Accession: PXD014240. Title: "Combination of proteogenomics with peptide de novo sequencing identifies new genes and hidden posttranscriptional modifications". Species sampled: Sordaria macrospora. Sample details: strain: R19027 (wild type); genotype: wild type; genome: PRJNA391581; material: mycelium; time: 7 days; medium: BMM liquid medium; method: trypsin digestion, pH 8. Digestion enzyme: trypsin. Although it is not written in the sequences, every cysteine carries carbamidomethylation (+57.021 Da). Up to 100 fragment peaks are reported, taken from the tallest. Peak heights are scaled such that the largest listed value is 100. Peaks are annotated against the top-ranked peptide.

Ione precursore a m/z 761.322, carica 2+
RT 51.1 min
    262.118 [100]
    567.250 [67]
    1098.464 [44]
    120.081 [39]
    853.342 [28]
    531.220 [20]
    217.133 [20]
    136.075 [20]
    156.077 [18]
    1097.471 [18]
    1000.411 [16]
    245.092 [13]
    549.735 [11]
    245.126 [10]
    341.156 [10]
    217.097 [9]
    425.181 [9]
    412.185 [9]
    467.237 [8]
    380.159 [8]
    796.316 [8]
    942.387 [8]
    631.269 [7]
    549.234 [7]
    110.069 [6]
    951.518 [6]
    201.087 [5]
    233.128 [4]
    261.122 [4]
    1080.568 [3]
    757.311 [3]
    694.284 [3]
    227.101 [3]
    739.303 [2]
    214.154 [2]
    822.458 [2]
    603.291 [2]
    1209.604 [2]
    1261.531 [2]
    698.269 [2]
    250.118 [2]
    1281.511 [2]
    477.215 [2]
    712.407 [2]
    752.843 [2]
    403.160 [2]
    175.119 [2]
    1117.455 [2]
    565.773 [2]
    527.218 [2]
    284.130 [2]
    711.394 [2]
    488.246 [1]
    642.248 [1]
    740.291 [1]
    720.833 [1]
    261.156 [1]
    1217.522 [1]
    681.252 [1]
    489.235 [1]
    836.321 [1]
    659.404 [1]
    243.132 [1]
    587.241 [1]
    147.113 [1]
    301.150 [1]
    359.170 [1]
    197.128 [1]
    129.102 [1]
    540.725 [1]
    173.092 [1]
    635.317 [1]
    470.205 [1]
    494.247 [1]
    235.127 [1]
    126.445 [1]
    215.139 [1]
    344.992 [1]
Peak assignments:
ion	m/z
y1 +H	156.077
y2 +Q	284.130
y3 +G	341.156
y4 +E	470.205
y5 +P	567.250
y7 +GD	739.303
y8 +G	796.316
y9 +G	853.342
y10 +F	1000.411
y11 +P	1097.471
y11^2	549.234
b2 +FN	262.118
b3 +Y	425.181
y9-NH3	836.321
y11-NH3^2	540.725
b2-NH3	245.092
int(PF-CO)	217.133
int(PE)	227.101
int(YP-CO)	233.128
int(PF)	245.126
int(YP)	261.122
int(PFGG)	359.170
int(PEGQ)	412.185
int(PFGGGD)	531.220
imm(H)	110.069
imm(F)	120.081
imm(Y)	136.075
Putative IDs:
1. FNYPFGGGDPEGQH	high, 99%
PTMs: none
Chemical formula: C69H88N18O22
Matched intensity: 71%
Backbone bonds with an ion: 11 of 13
Source protein: Uncharacterized protein (SMACR_05136, A0A8S8ZPV3)
Location: 494-507
Species: Sordaria macrospora
Observed mass: 1520.629 Da